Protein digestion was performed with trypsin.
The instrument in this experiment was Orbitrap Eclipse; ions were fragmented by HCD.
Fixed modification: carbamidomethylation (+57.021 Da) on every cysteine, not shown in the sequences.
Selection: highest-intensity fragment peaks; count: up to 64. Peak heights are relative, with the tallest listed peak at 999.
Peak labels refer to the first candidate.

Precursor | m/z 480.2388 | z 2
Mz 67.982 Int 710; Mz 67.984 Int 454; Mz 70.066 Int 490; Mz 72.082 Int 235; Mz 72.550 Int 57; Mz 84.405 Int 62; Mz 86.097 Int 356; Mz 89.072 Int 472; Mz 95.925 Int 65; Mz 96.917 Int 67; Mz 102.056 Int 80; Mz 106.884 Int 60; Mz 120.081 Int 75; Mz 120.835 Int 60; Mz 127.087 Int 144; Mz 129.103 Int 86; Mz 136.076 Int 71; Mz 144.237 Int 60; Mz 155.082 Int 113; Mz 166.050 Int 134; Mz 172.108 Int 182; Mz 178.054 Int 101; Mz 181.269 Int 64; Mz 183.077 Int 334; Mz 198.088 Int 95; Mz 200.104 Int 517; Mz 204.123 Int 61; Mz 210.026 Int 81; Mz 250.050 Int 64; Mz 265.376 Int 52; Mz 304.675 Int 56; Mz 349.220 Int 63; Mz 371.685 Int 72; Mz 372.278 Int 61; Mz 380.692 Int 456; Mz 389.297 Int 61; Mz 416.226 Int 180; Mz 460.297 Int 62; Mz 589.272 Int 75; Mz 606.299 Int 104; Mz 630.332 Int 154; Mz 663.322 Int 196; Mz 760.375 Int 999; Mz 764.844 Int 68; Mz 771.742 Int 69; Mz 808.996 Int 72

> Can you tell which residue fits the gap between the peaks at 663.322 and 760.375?
The interval measures 97.053 and matches proline (P), residue mass 97.053.

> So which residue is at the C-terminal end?
The residue is arginine (R).

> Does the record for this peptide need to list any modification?
Yes, list oxidation to kynurenine on W5.

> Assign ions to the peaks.
y4 at 416.226; y5 +W(kyn) at 606.299; y6 +G at 663.322; y7 +P at 760.375; y7++ at 380.692; b2 +AQ at 200.104; y5-NH3 at 589.272; y7-H2O++ at 371.685; b2-NH3 at 183.077; a2 at 172.108; int. PG-CO at 127.087; int. PG at 155.082; imm P at 70.066

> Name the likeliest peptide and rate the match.
AQPGW(kyn)GSPR
Estimated confidence: fairly high, 90%

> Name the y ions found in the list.
y4, y5, y6 and y7.

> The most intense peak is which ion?
m/z 760.375 is y7: the last 7 residues (PGWGSPR), charge 1+.